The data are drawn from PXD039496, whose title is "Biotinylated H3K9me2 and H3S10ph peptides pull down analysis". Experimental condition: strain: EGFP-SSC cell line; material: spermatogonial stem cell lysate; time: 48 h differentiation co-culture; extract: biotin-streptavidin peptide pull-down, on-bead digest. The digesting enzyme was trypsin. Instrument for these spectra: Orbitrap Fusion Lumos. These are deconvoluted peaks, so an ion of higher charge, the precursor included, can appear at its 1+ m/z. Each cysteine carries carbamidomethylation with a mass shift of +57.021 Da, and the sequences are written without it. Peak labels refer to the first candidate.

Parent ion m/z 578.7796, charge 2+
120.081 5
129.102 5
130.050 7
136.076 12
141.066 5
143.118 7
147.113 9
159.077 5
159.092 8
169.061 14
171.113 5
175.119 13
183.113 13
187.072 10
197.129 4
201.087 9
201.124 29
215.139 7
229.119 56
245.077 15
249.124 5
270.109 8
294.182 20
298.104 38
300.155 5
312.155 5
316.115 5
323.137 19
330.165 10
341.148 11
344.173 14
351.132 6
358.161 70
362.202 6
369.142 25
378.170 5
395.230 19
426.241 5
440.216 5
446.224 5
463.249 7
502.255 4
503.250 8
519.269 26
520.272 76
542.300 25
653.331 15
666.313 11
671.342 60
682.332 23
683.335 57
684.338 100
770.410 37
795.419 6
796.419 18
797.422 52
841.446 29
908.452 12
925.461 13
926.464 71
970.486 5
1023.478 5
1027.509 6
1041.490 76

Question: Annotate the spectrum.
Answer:
- y1 +K, 147.113
- y2 +F, 294.182
- y3 +T, 395.230
- y4 +F, 542.300
- y5 +E, 671.342
- y6 +V, 770.410
- y7 +A, 841.446
- y8 +E, 970.486
- y9 +G, 1027.509
- b2 +EG, 187.072
- b3 +E, 316.115
- y1-H2O, 129.102
- y5-H2O, 653.331
- b2-H2O, 169.061
- b3-H2O, 298.104
- b4-H2O, 369.142
- a2, 159.077
- internal EAV, 300.155
- internal EFT, 378.170
- F immonium, 120.081

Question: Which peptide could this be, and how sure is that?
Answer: EGEAVEFTFK
ID confidence: 99%
Other contenders: none in contention

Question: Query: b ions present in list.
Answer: b2 and b3.

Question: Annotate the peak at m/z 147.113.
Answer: The signal at m/z 147.113 corresponds to y1, namely the last residue (K), charge 1+.

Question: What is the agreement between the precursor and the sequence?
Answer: Referenced to the computed m/z of 578.7797, the error is -0.1 ppm.

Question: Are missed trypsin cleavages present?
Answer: The peptide contains none.